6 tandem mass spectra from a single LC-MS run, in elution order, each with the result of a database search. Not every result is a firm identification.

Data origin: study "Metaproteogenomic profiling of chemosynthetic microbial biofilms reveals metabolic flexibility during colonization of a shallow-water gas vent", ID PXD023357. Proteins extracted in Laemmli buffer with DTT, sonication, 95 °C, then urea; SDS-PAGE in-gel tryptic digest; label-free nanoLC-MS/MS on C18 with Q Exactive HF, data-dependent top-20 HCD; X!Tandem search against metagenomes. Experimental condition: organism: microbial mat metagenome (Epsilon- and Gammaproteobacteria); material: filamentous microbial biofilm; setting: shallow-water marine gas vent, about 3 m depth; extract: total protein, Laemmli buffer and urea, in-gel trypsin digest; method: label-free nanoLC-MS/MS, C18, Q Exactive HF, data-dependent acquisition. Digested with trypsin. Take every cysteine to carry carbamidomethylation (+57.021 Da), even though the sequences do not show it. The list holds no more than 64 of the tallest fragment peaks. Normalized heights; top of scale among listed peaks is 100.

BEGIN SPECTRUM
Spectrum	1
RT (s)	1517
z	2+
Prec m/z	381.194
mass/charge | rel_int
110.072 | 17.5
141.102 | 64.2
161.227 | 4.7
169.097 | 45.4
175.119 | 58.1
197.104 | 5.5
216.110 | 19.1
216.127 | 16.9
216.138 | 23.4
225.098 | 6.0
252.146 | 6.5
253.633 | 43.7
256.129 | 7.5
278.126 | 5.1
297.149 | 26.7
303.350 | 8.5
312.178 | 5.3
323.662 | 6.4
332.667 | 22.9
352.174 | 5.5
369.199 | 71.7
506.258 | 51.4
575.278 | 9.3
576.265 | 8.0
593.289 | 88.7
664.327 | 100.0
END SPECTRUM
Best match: PASHGHR (0.99)
Neutral mass: 760.373 Da
What each peak is: y1 +R 175.119, y2 +H 312.178, y3 +G 369.199, y4 +H 506.258, y4(2+) 253.633, y5 +S 593.289, y5(2+) 297.149, y6 +A 664.327, y6(2+) 332.667, b2 +PA 169.097, b3 +S 256.129, y3-NH3 352.174, y5-H2O 575.278, y5-NH3 576.265, y6-H2O(2+) 323.662, a2 141.102, int SH-CO 197.104, int SH 225.098, immonium H 110.072

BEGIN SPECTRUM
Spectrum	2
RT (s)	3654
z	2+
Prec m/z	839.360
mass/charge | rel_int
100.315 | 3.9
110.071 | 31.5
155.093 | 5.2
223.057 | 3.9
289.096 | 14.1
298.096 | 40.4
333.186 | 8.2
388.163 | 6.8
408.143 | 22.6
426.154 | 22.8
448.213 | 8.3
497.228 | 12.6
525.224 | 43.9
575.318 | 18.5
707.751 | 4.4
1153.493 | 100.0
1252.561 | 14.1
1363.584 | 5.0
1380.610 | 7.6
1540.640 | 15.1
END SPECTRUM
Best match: HCQVPCGIYDDSAR (0.90)
Neutral mass: 1676.705 Da
What each peak is: y3 +SAR 333.186, y4 +D 448.213, y10 1153.493, y11 +V 1252.561, y12 +Q 1380.610, y13 +C 1540.640, b2 +HC 298.096, b3 +Q 426.154, b4 +V 525.224, y12-NH3 1363.584, b3-H2O 408.143, a4 497.228, int CQ 289.096, int CQV 388.163, immonium H 110.071

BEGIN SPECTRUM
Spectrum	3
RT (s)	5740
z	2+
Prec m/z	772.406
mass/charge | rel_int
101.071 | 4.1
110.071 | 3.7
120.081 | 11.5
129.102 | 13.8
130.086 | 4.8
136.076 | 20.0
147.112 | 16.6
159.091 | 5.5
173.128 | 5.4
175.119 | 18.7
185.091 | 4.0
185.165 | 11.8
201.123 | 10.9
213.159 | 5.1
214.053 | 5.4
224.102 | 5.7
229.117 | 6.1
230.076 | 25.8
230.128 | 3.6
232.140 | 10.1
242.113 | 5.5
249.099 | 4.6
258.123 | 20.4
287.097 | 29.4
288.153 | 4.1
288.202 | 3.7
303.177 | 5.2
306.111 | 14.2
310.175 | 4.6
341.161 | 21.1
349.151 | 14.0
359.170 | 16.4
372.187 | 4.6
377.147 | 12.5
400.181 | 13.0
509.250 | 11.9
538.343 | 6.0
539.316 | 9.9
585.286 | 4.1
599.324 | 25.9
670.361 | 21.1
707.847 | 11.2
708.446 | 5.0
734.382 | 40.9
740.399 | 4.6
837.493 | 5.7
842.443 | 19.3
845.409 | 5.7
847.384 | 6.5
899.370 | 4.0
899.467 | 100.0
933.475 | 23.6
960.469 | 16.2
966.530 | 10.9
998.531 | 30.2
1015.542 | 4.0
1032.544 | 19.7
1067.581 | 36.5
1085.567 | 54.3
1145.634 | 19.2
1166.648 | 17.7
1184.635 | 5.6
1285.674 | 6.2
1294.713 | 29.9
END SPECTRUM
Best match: TM(ox)GAVTEEGLHLIR isolated at M+1 (0.99)
Neutral mass: 1542.797 Da (M+1 peak)
What each peak is: y1 +R 175.119, y2 +I 288.202, y4 +HL 538.343, y6 +GL 708.446, y7 +E 837.493, y8 +E 966.530, y9 +T 1067.581, y10 +V 1166.648, y12 +GA 1294.713, b3 +TM(ox)G 306.111, b4 +A 377.147, b2-CH4SO 185.091, b3-CH4SO 242.113, a4 349.151, immonium H 110.071

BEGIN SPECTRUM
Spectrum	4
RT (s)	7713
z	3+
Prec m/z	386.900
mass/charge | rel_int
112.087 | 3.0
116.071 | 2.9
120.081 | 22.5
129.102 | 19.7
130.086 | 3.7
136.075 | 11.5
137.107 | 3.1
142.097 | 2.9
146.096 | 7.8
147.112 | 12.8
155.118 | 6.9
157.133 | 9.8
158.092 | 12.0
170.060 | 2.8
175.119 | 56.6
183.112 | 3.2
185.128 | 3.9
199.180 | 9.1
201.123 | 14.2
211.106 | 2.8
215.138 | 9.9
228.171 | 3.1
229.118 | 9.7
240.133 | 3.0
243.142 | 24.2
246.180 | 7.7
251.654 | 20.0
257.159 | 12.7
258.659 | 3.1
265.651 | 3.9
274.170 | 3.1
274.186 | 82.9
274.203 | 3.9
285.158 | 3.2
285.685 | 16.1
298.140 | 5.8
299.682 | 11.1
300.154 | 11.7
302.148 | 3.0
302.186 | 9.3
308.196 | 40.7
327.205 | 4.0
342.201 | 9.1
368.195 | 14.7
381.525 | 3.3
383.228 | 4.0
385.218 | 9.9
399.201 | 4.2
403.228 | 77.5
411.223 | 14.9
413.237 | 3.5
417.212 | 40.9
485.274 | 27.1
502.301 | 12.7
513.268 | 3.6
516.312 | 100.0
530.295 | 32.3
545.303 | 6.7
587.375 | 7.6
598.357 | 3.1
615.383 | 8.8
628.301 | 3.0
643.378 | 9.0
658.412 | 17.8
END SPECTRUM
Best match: (+26)-YVQILIEVR (0.50) / (+26)-YVQILEIVR (0.25) / anything else (0.25)
The peaks leave doubt about the order of one residue pair.
Neutral mass: 1157.678 Da
What each peak is under the best match: y1 +R 175.119, y2 +V 274.186, y3 +E 403.228, y4 +I 516.312, y4(2+) 258.659, b3 +(+26)-YVQ 417.212, b4 +I 530.295, b5 +L 643.378, y1-NH3 158.092, y2-NH3 257.159, y3-H2O 385.218, b3-H2O 399.201, b4-NH3 513.268, a4 502.301, a5 615.383, int EV-CO 201.123, int EV-H2O 211.106, int EV 229.118, int IEV 342.201, immonium R-NH3 112.087, immonium Y 136.075

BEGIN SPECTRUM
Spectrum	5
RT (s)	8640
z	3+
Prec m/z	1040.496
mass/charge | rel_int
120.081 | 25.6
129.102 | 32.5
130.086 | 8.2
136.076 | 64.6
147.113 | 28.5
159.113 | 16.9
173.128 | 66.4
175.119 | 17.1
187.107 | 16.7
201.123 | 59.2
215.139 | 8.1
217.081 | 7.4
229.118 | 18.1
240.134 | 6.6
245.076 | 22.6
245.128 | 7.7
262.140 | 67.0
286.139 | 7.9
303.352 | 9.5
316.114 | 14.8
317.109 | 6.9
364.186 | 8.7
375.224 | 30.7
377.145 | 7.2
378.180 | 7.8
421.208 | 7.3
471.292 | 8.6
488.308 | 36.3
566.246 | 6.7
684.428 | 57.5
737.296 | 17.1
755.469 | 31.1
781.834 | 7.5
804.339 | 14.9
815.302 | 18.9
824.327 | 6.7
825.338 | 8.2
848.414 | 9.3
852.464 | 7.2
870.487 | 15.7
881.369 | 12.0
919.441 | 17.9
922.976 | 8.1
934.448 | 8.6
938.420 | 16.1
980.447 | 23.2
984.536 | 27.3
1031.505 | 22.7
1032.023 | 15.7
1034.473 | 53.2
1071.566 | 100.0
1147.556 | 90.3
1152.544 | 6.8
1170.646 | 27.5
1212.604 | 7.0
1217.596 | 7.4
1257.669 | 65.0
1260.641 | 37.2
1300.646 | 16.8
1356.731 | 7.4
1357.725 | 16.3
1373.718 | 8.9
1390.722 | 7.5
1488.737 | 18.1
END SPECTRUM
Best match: TVYSDAELKEYM(ox)DEAVSVSNDAPVLIDK isolated at M+2 (0.90)
Neutral mass: 3118.466 Da (M+2 peak)
What each peak is: y1 +K 147.113, y2 +D 262.140, y3 +I 375.224, y4 +L 488.308, y6 +PV 684.428, y7 +A 755.469, y8 +D 870.487, y9 +N 984.536, y10 +S 1071.566, y11 +V 1170.646, y12 +S 1257.669, y13 +V 1356.731, b2 +TV 201.123, b3 +Y 364.186, b5 +SD 566.246, y1-H2O 129.102, y1-NH3 130.086, a2 173.128, int VS-CO 159.113, int VS 187.107, int DE-CO 217.081, int ID 229.118, int DE 245.076, int DAE 316.114, int SND 317.109, int KEY 421.208, immonium Y 136.076, y13 13C 1357.725

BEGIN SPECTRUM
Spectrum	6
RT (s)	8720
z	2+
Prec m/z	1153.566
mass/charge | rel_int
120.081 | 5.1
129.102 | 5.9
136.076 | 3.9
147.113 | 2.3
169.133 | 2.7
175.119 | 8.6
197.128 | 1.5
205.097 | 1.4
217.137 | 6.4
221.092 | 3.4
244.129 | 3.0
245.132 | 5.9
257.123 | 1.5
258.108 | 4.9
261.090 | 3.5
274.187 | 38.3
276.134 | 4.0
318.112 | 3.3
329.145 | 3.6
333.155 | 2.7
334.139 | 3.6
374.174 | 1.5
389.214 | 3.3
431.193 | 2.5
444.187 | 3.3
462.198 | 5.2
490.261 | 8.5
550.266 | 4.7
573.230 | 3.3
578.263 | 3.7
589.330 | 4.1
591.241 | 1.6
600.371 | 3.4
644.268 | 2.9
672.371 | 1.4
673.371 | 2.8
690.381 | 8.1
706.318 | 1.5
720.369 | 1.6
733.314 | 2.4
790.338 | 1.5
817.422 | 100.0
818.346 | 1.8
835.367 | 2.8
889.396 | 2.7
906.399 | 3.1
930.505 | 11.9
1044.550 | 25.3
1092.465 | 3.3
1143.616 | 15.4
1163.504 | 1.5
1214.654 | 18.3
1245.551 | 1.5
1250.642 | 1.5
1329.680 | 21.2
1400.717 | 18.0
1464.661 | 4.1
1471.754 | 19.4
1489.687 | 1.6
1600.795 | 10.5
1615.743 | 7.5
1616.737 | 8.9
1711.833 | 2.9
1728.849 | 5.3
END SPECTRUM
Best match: LMEGFQEAADAVNVPMVT(fo)TVR (0.40) / LMEGFQEAADAVNVPMVTT(fo)VR (0.40) / anything else (0.20)
Too few site-determining ions to place the modification firmly.
Neutral mass: 2305.117 Da
What each peak is under the best match: y1 +R 175.119, y2 +V 274.187, y8 930.505, y9 +N 1044.550, y10 +V 1143.616, y11 +A 1214.654, y12 +D 1329.680, y13 +A 1400.717, y14 +A 1471.754, y15 +E 1600.795, y16 +Q 1728.849, b2 +LM 245.132, b3 +E 374.174, b4 +G 431.193, b5 +F 578.263, b6 +Q 706.318, b7 +E 835.367, b8 +A 906.399, b10 +AD 1092.465, b11 +A 1163.504, y16-NH3 1711.833, b12-NH3 1245.551, a2 217.137, a5 550.266, int VP-CO 169.133, int VP 197.128, int GF 205.097, int QE 258.108, int ME 261.090, int FQ 276.134, int MEG 318.112, int QEA 329.145, int GFQ 333.155, int EGF 334.139, int EGFQ 462.198, immonium F 120.081